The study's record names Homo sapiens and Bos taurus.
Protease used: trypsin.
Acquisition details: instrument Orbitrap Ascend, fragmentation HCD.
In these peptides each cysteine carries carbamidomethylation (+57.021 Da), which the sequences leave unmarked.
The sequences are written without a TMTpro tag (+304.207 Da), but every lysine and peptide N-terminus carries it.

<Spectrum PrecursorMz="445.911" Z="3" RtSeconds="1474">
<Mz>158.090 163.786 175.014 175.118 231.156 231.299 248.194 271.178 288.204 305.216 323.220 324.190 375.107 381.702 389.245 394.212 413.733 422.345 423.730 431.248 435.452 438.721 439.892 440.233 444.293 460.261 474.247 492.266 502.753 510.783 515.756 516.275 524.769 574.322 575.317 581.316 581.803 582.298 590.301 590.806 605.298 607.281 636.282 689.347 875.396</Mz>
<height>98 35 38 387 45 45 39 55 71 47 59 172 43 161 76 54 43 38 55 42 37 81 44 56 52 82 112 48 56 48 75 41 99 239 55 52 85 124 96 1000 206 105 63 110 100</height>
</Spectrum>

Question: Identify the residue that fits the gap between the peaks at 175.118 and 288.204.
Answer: The observed gap, 113.086, agrees with the residue mass of leucine or isoleucine (L/I), 113.084.

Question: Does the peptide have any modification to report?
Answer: No, none.

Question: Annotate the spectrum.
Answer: 175.118 y1, 288.204 y2, 389.245 y3, 574.322 y5, 689.347 y6, 875.396 y8, 231.156 b1++, 324.190 b3++, 381.702 b4++, 438.721 b5++, 474.247 b6++, 524.769 b7++, 581.316 b8++, 158.090 y1-NH3, 271.178 y2-NH3, 515.756 b7-H2O++, 440.233 prec-NH3+++

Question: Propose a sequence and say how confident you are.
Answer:
* RADDNATIR (secure, 99%)

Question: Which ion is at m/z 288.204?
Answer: It is y2 at m/z 288.204: the last 2 residues (IR), charge 1+.